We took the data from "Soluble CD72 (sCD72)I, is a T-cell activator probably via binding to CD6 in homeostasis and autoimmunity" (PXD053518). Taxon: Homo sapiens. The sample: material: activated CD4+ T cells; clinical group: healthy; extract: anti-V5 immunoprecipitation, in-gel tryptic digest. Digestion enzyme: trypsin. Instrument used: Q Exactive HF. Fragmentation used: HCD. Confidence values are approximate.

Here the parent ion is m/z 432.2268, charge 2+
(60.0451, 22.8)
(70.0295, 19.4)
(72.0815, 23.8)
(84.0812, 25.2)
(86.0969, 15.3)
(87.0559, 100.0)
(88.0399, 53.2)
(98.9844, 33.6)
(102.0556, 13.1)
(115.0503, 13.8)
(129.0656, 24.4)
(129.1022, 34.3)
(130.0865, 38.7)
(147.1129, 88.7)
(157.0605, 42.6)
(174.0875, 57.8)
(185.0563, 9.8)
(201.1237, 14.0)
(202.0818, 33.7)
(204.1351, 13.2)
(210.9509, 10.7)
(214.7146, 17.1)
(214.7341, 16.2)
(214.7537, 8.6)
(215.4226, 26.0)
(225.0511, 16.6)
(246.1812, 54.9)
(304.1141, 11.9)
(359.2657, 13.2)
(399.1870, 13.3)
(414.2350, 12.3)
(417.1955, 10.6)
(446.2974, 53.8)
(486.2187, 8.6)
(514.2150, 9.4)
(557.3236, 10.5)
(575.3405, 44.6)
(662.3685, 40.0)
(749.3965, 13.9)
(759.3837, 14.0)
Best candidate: NSSELSVK - firm
Elemental formula: C35H62N10O15; Theoretical neutral mass: 862.4396 Da; Error: -0.7 ppm; Share of listed intensity explained: 67%; Cleavages seen: 6 of 7; Observed mass: 862.439 Da; Order not fixed by the main ion series: L5-S6
Ion assignments: {"87.0559": "a1", "147.1129": "y1", "174.0875": "a2", "246.1812": "y2", "446.2974": "y4", "575.3405": "y5", "662.3685": "y6", "130.0865": "y1-NH3", "129.1022": "y1-H2O", "202.0818": "b2", "84.0812": "imm K-NH3", "72.0815": "imm V", "60.0451": "imm S", "86.0969": "imm L/I", "201.1237": "LS internal", "749.3965": "y7", "102.0556": "imm E", "304.1141": "SSE internal", "417.1955": "SSEL internal", "557.3236": "y5-H2O", "185.0563": "b2-NH3", "514.2150": "b5-NH3"}